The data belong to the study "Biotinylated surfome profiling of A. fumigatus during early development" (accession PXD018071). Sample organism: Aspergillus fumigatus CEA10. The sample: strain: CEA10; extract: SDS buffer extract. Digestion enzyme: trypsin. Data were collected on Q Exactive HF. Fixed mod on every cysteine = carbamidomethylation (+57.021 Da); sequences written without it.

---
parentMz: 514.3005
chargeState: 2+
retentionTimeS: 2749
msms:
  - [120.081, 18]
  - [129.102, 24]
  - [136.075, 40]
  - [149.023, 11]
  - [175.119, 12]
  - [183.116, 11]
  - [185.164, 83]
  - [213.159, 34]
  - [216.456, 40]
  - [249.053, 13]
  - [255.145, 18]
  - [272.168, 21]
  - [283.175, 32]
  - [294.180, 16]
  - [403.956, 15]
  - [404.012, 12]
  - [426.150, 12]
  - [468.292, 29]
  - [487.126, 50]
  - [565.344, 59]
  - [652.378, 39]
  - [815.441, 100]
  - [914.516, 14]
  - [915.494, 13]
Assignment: IVYSPPVPR
Confidence in the match: almost certain
PTMs: none
Precursor error: +0.2 ppm
Matched intensity: 69%
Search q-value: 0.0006
Protein: quinol--cytochrome-c reductase (CYT1, A0A229WGW4)
Measured neutral mass: 1026.586 Da
Order taken from the database: P6-V7
What each peak is:
- Imm-Y, 136.075
- y1, 175.119
- a2, 185.164
- b2, 213.159
- y2-NH3, 255.145
- y2, 272.168
- y5²⁺, 283.175
- int PPV, 294.180
- y4, 468.292
- y5, 565.344
- y6, 652.378
- y7, 815.441
- y8, 914.516